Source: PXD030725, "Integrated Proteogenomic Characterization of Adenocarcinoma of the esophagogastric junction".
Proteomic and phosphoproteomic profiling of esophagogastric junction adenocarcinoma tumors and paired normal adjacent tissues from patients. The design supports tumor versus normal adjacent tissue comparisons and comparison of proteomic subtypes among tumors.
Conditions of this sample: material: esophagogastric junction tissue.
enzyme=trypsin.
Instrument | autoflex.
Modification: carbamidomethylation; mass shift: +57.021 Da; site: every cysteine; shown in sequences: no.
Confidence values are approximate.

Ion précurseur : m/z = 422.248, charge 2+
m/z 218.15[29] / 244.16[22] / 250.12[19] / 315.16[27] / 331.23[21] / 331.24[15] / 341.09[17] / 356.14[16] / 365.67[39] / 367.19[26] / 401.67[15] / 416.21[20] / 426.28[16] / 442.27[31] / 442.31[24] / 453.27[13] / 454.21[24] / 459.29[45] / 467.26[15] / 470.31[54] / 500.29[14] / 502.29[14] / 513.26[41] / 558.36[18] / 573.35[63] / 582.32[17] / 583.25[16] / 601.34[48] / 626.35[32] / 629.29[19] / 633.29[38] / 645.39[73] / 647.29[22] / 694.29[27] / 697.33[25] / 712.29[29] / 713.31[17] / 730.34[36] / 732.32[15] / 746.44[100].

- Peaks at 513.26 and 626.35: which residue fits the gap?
  The interval measures 113.09 and matches leucine or isoleucine (L/I), residue mass 113.08.

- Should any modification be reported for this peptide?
  None to report.

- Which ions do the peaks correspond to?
  746.44 = y_7 | 645.39 = y_6 | 459.29 = y_4 | 513.26 = b_5 | 626.35 = b_6 | 442.27 = y_4-NH3 | 218.15 = y_2 | 315.16 = SVQ internal | 367.19 = b_4-H2O | 331.23 = y_3 | 416.21 = TSVQ internal | 558.36 = y_5

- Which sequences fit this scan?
  PTSVQLAK [near certain]

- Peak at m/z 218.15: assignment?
  Assignment for m/z 218.15: y_2, i.e. the last 2 residues (AK), charge 1+.

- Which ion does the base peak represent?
  The peak at m/z 746.44 belongs to y_7, i.e. the last 7 residues (TSVQLAK), charge 1+.